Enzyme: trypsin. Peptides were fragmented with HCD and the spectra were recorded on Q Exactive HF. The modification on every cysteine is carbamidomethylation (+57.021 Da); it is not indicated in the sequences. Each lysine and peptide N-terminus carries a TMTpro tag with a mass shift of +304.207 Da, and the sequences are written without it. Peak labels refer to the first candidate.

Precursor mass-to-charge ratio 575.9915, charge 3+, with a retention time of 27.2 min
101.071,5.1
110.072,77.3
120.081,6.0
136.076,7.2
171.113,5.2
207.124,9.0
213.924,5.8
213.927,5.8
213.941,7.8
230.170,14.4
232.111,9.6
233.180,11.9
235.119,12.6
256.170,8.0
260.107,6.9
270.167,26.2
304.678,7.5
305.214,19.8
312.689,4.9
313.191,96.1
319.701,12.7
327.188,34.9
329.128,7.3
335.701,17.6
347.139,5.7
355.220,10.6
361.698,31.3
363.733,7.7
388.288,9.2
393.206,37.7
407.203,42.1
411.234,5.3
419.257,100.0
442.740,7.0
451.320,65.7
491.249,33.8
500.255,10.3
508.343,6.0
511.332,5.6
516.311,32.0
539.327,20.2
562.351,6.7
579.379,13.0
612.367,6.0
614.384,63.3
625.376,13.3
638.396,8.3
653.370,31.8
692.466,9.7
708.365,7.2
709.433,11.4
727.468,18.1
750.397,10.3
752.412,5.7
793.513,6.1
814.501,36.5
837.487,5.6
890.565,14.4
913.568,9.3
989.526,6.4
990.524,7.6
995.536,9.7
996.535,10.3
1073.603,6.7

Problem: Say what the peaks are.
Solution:
451.320 y1 +K
614.384 y2 +Y
727.468 y3 +L
814.501 y4 +S
913.568 y5 +V
1073.603 y6 +C
419.257 b1 +N
516.311 b2 +P
653.370 b3 +H
327.188 b3++
407.203 b4++ +C
500.255 b6++ +VS
491.249 b6-H2O++
625.376 a3
207.124 internal PH-CO
232.111 internal CV-CO
235.119 internal PH
260.107 internal CV
329.128 internal CVS-H2O
347.139 internal CVS
110.072 immonium H
136.076 immonium Y
305.214 cleaved tag

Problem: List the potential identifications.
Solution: NPHCVSLYK [99%]

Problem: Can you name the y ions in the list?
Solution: y1, y2, y3, y4, y5 and y6.